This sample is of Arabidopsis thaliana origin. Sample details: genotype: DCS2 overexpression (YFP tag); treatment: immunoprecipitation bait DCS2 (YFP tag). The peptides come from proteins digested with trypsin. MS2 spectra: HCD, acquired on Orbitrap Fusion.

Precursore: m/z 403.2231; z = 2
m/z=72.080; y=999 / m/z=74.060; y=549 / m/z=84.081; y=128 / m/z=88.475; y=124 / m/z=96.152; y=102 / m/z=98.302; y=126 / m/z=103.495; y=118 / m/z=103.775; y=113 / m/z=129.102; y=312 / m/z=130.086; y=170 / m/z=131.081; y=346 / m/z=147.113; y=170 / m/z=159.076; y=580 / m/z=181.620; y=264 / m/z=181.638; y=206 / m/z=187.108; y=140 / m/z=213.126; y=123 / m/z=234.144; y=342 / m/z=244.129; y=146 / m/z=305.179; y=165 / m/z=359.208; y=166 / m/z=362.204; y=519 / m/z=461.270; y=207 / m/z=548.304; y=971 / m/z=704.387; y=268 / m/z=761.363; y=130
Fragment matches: 147.113 y1; 234.144 y2; 305.179 y3; 362.204 y4; 461.270 y5; 548.304 y6; 704.387 y8; 159.076 b2; 129.102 y1-18; 130.086 y1-17; 74.060 a1; 131.081 a2; 187.108 internal-VS; 244.129 internal-GVS; 72.080 immonium V; 84.081 immonium K-17
Plausible peptides: {"TGVSVGASK": "99%"}
PTMs: none
Formula: C33H60N10O13
Precursor error: -3.1 ppm
Matched intensity: 80%
Backbone bonds with an ion: 8 of 8
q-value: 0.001